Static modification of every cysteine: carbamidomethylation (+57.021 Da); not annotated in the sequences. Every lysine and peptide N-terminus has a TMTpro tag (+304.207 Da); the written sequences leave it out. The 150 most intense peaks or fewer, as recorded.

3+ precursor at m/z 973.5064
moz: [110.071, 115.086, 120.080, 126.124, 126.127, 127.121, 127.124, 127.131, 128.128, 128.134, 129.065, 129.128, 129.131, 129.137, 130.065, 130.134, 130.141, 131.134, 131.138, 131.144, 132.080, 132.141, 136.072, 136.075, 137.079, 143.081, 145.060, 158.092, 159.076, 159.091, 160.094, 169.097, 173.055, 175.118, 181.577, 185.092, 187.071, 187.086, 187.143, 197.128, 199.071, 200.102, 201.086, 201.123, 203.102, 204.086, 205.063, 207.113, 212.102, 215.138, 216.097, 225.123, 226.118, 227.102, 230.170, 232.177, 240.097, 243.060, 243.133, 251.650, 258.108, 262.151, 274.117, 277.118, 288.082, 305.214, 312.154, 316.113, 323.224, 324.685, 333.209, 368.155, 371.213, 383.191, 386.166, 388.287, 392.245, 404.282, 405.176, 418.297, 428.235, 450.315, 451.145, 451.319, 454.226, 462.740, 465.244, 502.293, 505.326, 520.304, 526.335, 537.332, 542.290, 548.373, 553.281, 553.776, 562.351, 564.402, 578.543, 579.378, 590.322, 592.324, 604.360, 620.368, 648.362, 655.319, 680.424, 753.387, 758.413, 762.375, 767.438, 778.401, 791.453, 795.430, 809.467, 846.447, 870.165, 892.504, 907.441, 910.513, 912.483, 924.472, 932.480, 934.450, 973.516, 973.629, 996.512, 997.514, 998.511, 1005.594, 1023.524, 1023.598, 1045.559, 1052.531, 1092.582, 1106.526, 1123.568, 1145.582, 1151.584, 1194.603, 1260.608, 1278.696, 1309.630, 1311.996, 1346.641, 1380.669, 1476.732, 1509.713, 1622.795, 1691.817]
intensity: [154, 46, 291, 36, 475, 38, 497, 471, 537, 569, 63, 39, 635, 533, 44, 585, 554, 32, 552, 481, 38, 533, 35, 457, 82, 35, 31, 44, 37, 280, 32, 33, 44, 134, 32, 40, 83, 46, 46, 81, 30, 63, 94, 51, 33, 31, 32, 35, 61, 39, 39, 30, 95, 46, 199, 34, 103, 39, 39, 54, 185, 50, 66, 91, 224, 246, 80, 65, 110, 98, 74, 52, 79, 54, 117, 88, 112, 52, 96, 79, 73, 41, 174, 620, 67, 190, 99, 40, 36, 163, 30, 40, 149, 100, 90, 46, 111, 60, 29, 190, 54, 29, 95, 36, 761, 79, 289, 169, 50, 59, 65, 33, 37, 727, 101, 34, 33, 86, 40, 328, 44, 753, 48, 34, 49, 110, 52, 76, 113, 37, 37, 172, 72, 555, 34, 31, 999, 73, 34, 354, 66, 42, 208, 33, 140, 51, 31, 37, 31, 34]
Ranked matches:
  SQQFEQAADAELSWITETQK (prob. 0.99)
Elemental formula: C116[13C]14H202N28[15N]4O43; Monoisotopic mass: 2917.4955 Da; Share of listed intensity explained: 73%; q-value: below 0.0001; Source protein: Dystonin (Dst, Q91ZU6)
Fragment ions:
ion	m/z
int AA-CO	115.086
imm. F	120.080
reporter ion	126.124
reporter ion	126.127
reporter ion	127.121
reporter ion	127.124
reporter ion	127.131
reporter ion	128.128
reporter ion	128.134
reporter ion	129.128
reporter ion	129.131
reporter ion	129.137
reporter ion	130.134
reporter ion	130.141
reporter ion	131.134
reporter ion	131.138
reporter ion	131.144
reporter ion	132.141
int AA	143.081
int AD-CO	159.076
imm. W	159.091
imm. W+i	160.094
int AD	187.071
int IT-CO	187.143
int IT-H2O	197.128
int QA	200.102
int AE	201.086
int LS	201.123
int IT	215.138
int EL-H2O	225.123
int EQ-H2O	240.097
int EL	243.133
int EQ	258.108
int SW	274.117
int FE	277.118
cleaved tag	305.214
int DAE	316.113
int QAAD	386.166
b1	392.245
int QFE	405.176
y1	451.319
b2-H2O	502.293
b2	520.304
y2-NH3	562.351
y2	579.378
a3	620.368
b3	648.362
y3	680.424
a4	767.438
b4-NH3	778.401
y4-H2O	791.453
b4	795.430
y4	809.467
y5-H2O	892.504
b5-NH3	907.441
y5	910.513
b5	924.472
y6-H2O	1005.594
y6	1023.598
b6	1052.531
b7	1123.568
b8	1194.603
y8-H2O	1278.696
b9	1309.630
b10	1380.669
b11	1509.713
b12	1622.795
b13-H2O	1691.817

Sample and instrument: Organism(s): Mus musculus. Experimental condition: material: chondrocytes; extract: total protein (unenriched); fraction: 09. Protease used: trypsin. Mass spectrometer: Orbitrap Fusion Lumos.